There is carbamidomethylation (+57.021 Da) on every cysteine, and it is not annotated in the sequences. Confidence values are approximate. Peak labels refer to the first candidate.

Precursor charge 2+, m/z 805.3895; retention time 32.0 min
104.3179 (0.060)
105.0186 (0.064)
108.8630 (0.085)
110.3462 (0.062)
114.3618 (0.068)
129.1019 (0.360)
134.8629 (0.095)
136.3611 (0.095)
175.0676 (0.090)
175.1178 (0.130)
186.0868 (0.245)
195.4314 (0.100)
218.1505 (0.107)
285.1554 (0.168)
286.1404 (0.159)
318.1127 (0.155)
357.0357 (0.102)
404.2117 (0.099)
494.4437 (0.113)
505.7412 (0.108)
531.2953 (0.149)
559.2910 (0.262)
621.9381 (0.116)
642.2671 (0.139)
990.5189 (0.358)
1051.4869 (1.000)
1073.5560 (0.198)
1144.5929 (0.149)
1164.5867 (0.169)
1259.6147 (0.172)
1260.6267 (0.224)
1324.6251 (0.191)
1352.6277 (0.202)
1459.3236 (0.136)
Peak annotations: y2 +AK (218.1505), y4 +GE (404.2117), y9 (1051.4869), y10 +I (1164.5867), y12 +GM (1352.6277), b5 (559.2910), y1-18 (129.1019), a5 (531.2953), internal-EGM (318.1127)
Plausible peptides:
#1 KEGMIPCNLYGEAK | fairly high, 90%
Mods: only the fixed ones
Elemental formula: C69H112N18O22S2
Matched intensity: 42%
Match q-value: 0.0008
Source protein: Large ribosomal subunit protein bL25 (rplY, A0A2M8TU77)
Taxon: Prevotella intermedia
Precursor neutral mass: 1608.764 Da
Residues the ladder does not order: K1-E2, G3-M4, P6-Y10, G11-E12, A13-K14

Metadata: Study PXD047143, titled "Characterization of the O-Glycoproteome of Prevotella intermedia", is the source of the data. Source organism: Prevotella intermedia ATCC 25611 = DSM 20706. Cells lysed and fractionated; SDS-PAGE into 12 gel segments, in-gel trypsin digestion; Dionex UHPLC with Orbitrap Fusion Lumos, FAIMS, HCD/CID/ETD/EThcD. Sample conditions: strain: ATCC 25611. Digestion enzyme: trypsin. The mass spectrometer was Orbitrap Fusion Lumos.